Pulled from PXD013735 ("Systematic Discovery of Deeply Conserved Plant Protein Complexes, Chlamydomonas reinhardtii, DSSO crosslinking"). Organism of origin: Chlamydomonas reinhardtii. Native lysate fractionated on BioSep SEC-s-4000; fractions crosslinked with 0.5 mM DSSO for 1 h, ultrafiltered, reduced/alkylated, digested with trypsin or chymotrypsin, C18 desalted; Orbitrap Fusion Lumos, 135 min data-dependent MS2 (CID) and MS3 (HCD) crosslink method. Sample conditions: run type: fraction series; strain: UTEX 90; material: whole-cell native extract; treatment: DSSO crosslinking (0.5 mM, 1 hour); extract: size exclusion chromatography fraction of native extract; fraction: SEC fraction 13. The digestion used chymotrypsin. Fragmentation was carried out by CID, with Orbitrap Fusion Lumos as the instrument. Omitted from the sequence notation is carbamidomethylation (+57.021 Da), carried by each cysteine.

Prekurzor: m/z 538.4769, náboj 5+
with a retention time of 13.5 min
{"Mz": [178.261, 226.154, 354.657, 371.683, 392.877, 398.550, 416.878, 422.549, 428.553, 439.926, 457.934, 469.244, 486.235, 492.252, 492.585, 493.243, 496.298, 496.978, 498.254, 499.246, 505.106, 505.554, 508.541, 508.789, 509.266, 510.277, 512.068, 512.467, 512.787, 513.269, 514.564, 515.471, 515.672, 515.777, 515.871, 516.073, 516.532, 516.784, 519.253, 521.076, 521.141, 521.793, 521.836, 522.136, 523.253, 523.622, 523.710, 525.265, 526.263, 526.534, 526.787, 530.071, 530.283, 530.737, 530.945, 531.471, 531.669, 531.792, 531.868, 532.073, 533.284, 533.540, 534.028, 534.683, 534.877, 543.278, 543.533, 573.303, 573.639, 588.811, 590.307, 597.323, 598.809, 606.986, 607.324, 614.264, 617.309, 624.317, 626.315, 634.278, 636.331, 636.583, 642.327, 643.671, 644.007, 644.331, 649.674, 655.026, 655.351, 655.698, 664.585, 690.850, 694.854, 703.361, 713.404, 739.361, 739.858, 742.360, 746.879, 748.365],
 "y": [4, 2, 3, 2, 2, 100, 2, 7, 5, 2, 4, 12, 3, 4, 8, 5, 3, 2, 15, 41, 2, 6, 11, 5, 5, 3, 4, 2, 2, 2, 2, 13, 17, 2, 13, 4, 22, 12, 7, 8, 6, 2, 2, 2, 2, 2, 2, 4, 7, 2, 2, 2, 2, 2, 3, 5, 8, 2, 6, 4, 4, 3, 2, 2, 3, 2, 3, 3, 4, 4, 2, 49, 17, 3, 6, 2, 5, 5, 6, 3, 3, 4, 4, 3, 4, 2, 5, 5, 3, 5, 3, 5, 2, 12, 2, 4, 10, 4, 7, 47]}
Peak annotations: PK internal = 226.154, b6^2+ = 371.683, y9^3+ = 398.550, b11^3+ = 428.553, y11^3+ = 469.244, b8^2+ = 486.235, y12^3+ = 498.254, b13^3+ = 499.246, y21^5+ = 515.471, y21^5+ isotope = 515.672, y21^5+ 2nd isotope = 515.871, y21^5+ 3rd isotope = 516.073, y4 = 519.253, PKSPD internal = 525.265, precursor-H2O^5+ = 534.877, y14^3+ = 573.303, y14^3+ isotope = 573.639, y9-NH3^2+ = 588.811, y9^2+ = 597.323, b10^2+ = 598.809, y15^3+ = 606.986, y15^3+ isotope = 607.324, b5 = 614.264, y5 = 634.278, b11^2+ = 642.327, y16^3+ = 649.674, b12^2+ = 690.850, y11-NH3^2+ = 694.854, y11^2+ = 703.361, b13-H2O^2+ = 739.361, b13-NH3^2+ = 739.858, b6 = 742.360, y12^2+ = 746.879, b13^2+ = 748.365
Proposed peptide: DNRNNKQTPKSPDFRKKDDRTQ
Confidence: 90%
Lower-ranked matches: -
PTMs: none
Chemical formula: C110H182N40O39
Calculated monoisotopic mass: 2687.3488 Da
Explained intensity: 62%
Backbone bonds with an ion: 11 of 21
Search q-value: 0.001
Organism: Chlamydomonas reinhardtii
Specificity: one end was not made by the enzyme
Residues whose order the peaks leave open: N2-N5, P9-K10, F14-K17, D19-Q22